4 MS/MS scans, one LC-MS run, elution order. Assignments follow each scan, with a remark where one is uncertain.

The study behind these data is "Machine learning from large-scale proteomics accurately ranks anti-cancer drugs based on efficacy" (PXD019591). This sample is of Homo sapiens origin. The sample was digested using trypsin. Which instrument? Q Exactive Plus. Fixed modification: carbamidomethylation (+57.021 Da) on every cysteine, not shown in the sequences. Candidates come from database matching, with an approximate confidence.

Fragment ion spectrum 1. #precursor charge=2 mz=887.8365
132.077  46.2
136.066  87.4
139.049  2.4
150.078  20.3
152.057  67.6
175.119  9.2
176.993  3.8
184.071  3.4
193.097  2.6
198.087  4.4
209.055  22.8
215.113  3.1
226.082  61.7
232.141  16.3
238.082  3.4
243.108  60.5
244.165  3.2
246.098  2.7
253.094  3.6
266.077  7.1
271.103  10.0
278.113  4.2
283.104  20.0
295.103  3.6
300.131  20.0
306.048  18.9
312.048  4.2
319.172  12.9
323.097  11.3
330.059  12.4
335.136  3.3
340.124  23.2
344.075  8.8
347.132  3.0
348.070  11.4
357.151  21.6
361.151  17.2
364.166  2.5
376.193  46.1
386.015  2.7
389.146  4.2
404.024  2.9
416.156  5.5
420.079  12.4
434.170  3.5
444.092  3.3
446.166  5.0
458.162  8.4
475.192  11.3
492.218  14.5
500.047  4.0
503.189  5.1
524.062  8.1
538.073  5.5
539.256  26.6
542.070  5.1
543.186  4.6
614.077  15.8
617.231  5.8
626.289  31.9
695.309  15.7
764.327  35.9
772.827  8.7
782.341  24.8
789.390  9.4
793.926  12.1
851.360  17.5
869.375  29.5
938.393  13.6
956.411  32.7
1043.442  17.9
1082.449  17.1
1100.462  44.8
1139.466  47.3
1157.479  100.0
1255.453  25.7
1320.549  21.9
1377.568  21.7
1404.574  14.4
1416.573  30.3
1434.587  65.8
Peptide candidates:
1. NQGGYGGSSSSS(+79.97)SYGSGR | 0.85
2. NQGGYGGSSSS(+79.97)SSYGSGR | 0.10
PTMs: phosphorylation on S12; Bonds covered: 10 of 17
What each peak is under the best match: 175.119 (y1), 232.141 (y2), 319.172 (y3), 376.193 (y4), 539.256 (y5), 626.289 (y6), 1255.453 (y13), 243.108 (b2), 300.131 (b3), 357.151 (b4), 695.309 (y7-H3PO4), 782.341 (y8-H3PO4), 869.375 (y9-H3PO4), 956.411 (y10-H3PO4), 1043.442 (y11-H3PO4), 1100.462 (y12-H3PO4), 1157.479 (y13-H3PO4), 1320.549 (y14-H3PO4), 1377.568 (y15-H3PO4), 1434.587 (y16-H3PO4), 226.082 (b2-NH3), 283.104 (b3-NH3), 340.124 (b4-NH3), 503.189 (b5-NH3), 617.231 (b7-NH3), 215.113 (a2), 278.113 (internal GGY), 335.136 (internal GGYG)

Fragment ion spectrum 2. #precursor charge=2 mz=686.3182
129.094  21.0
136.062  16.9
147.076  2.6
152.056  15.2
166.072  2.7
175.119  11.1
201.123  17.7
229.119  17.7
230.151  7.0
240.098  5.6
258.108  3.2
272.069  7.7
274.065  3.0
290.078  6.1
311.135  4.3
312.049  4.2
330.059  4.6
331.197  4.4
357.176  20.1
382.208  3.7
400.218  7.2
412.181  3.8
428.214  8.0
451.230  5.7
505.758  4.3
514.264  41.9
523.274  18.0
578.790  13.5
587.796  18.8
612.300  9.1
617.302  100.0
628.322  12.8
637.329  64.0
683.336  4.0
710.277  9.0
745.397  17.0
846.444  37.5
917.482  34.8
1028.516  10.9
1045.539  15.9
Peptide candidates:
1. VEQATKPS(+79.97)FER | 0.99
PTMs: phosphorylation on S8; Bonds covered: 5 of 10
What each peak is: 175.119 (y1), 451.230 (y3), 229.119 (b2), 357.176 (b3), 428.214 (b4), 617.302 (y5-H3PO4), 745.397 (y6-H3PO4), 846.444 (y7-H3PO4), 917.482 (y8-H3PO4), 1045.539 (y9-H3PO4), 523.274 (y9-H3PO4 2+), 587.796 (y10-H3PO4 2+), 201.123 (a2), 400.218 (a4), 637.329 (precursor-H3PO4 2+), 230.151 (internal TK), 240.098 (internal EQ-H2O), 258.108 (internal EQ)

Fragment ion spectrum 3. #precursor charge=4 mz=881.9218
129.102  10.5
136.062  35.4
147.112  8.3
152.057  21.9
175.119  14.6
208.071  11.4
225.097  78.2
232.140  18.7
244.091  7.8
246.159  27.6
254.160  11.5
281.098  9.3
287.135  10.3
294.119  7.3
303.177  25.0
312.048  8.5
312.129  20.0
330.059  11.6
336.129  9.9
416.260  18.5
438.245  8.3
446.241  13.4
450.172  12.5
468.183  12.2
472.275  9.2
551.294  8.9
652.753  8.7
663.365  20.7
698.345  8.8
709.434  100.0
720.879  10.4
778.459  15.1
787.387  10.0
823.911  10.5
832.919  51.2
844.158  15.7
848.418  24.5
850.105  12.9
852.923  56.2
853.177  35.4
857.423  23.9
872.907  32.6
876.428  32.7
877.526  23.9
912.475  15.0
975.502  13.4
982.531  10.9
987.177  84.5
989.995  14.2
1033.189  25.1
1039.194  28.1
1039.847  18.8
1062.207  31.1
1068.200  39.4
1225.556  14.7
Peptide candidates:
1. SHSSS(+79.97)PQSVLWNRPQPSEDRLPSQQGLAEAR | 0.50
2. SHSS(+79.97)SPQSVLWNRPQPSEDRLPSQQGLAEAR | 0.20
3. SHSSSPQS(+79.97)VLWNRPQPSEDRLPSQQGLAEAR | 0.10
What each peak is under the best match: 175.119 (y1), 246.159 (y2), 446.241 (y4), 663.365 (y12 2+), 720.879 (y13 2+), 989.995 (y18 2+), 850.105 (y22 3+), 987.177 (y26 3+), 225.097 (b2), 312.129 (b3), 294.119 (b3-H2O), 468.183 (b5-H3PO4), 857.423 (precursor-H3PO4 4+), 698.345 (internal PSEDRL)

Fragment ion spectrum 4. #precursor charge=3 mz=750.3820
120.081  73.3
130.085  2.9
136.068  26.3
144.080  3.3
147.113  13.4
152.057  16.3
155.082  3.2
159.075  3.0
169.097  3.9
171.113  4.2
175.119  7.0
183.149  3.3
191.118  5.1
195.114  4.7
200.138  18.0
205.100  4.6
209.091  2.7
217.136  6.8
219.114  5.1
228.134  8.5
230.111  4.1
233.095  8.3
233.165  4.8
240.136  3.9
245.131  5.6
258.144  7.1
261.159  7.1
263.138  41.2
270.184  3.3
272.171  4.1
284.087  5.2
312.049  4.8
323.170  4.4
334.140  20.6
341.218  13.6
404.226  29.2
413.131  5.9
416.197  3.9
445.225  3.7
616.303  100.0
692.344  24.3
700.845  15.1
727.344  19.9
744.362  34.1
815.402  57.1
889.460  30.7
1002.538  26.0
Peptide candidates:
1. MLIAM(+15.99)VDVIFADVAQPDQTR | 0.90
PTMs: oxidation on M5; Bonds covered: 8 of 19
What each peak is: 175.119 (y1), 404.226 (y3), 616.303 (y5), 744.362 (y6), 815.402 (y7), 245.131 (b2), 889.460 (b8), 1002.538 (b9), 727.344 (y6-NH3), 217.136 (a2), 171.113 (internal VA), 191.118 (internal FA-CO), 219.114 (internal FA), 233.165 (internal IF-CO), 261.159 (internal IF), 334.140 (internal FAD), 120.081 (immonium F)